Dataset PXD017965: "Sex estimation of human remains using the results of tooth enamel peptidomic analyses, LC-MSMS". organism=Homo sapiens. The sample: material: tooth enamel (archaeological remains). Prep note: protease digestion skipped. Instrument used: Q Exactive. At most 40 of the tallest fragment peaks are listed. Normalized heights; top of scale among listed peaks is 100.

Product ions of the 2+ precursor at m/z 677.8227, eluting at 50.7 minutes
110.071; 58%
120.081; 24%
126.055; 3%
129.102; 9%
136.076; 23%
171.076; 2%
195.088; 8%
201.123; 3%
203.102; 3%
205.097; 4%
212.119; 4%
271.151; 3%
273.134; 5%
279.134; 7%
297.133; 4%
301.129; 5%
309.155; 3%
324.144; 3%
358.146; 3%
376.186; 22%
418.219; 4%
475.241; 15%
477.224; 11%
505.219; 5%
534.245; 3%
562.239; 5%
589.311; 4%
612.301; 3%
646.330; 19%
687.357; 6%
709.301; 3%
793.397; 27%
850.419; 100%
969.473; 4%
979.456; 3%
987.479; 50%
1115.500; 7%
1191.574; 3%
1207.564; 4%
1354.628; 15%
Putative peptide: FGYHGFGGRPPY (99%)
PTMs: none | Formula: C66H83N17O15 | Mass error: +4.0 ppm | Cleavages seen: 9 of 11 | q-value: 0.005 | Protein: Enamelin (ENAM, Q9NRM1) | Protein positions: 203-214 | Measured neutral mass: 1353.631 Da | Order not shown by the fragments: G8-R9, P11-Y12
Fragment assignments:
y2+	279.13
y3+	376.19
y5+	589.31
y6+	646.33
y7+	793.40
y8+	850.42
y9+	987.48
y11+	1207.56
b2+	205.10
b4+	505.22
b5+	562.24
b9+	979.46
a4+	477.22
a5+	534.25
parent+	1354.63
HG internal	195.09
GGR internal	271.15
YH-CO internal	273.13
YH internal	301.13
FGGR internal	418.22
imm H	110.07
imm F	120.08
imm Y	136.08